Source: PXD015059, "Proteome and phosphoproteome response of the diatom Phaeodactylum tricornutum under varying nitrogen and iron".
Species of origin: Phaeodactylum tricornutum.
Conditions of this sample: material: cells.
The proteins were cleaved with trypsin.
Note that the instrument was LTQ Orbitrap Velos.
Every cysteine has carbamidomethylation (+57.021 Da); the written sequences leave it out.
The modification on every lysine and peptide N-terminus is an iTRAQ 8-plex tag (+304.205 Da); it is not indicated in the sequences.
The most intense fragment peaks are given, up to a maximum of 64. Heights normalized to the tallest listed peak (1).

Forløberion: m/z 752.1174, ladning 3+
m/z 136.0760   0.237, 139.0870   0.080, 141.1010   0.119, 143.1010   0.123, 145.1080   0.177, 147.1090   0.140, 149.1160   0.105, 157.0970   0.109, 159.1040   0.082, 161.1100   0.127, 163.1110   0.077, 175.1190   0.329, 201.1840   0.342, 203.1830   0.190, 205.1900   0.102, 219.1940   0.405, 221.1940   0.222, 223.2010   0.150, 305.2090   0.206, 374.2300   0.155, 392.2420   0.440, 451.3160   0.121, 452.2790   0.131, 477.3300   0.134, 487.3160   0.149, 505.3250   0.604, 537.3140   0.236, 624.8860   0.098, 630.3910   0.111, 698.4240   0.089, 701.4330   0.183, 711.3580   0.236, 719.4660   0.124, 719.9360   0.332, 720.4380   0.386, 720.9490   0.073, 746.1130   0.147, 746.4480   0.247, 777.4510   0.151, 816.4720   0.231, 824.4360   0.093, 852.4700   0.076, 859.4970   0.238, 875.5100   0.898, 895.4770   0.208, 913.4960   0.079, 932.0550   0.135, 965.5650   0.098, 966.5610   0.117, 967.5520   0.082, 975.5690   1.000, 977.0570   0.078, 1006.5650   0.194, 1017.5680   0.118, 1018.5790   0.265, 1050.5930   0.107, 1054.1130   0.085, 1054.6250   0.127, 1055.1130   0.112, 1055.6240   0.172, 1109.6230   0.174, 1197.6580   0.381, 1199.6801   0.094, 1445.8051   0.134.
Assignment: SIPVDKFGTAAVTLAR
Assignment confidence: 99%
Molecular formula: C88[13C]14H172N26[15N]2O28
Precursor error: -0.1 ppm
Bonds covered: 8 of 15
From protein: SAP domain-containing protein (PHATRDRAFT_43037, B7FQE7)
Organism: Phaeodactylum tricornutum
Neutral mass: 2253.330 Da
Termini: one end was not made by the enzyme
Stretches of unproven order: P3-D5, G8-T9, A11-A15
Ions assigned:
m/z 136.0760   0.237 "unassigned", 139.0870   0.080 "unassigned", 141.1010   0.119 "unassigned", 143.1010   0.123 "unassigned", 145.1080   0.177 "unassigned", 147.1090   0.140 "unassigned", 149.1160   0.105 "unassigned", 157.0970   0.109 "unassigned", 159.1040   0.082 "unassigned", 161.1100   0.127 "unassigned", 163.1110   0.077 "unassigned", 175.1190   0.329 "y1", 201.1840   0.342 "unassigned", 203.1830   0.190 "unassigned", 205.1900   0.102 "unassigned", 219.1940   0.405 "unassigned", 221.1940   0.222 "unassigned", 223.2010   0.150 "unassigned", 305.2090   0.206 "tag ion", 374.2300   0.155 "unassigned", 392.2420   0.440 "b1", 451.3160   0.121 "unassigned", 452.2790   0.131 "unassigned", 477.3300   0.134 "a2", 487.3160   0.149 "b2-H2O", 505.3250   0.604 "b2", 537.3140   0.236 "unassigned", 624.8860   0.098 "b6++", 630.3910   0.111 "y6", 698.4240   0.089 "b7++", 701.4330   0.183 "y7", 711.3580   0.236 "unassigned", 719.4660   0.124 "unassigned", 719.9360   0.332 "y11++", 720.4380   0.386 "y11++ 13C", 720.9490   0.073 "unassigned", 746.1130   0.147 "precursor-H2O+++", 746.4480   0.247 "precursor-NH3+++", 777.4510   0.151 "b9++", 816.4720   0.231 "b5", 824.4360   0.093 "unassigned", 852.4700   0.076 "unassigned", 859.4970   0.238 "y9", 875.5100   0.898 "y14++", 895.4770   0.208 "unassigned", 913.4960   0.079 "unassigned", 932.0550   0.135 "y15++", 965.5650   0.098 "unassigned", 966.5610   0.117 "unassigned", 967.5520   0.082 "unassigned", 975.5690   1.000 "unassigned", 977.0570   0.078 "unassigned", 1006.5650   0.194 "y10", 1017.5680   0.118 "unassigned", 1018.5790   0.265 "unassigned", 1050.5930   0.107 "unassigned", 1054.1130   0.085 "unassigned", 1054.6250   0.127 "unassigned", 1055.1130   0.112 "unassigned", 1055.6240   0.172 "unassigned", 1109.6230   0.174 "unassigned", 1197.6580   0.381 "unassigned", 1199.6801   0.094 "unassigned", 1445.8051   0.134 "unassigned".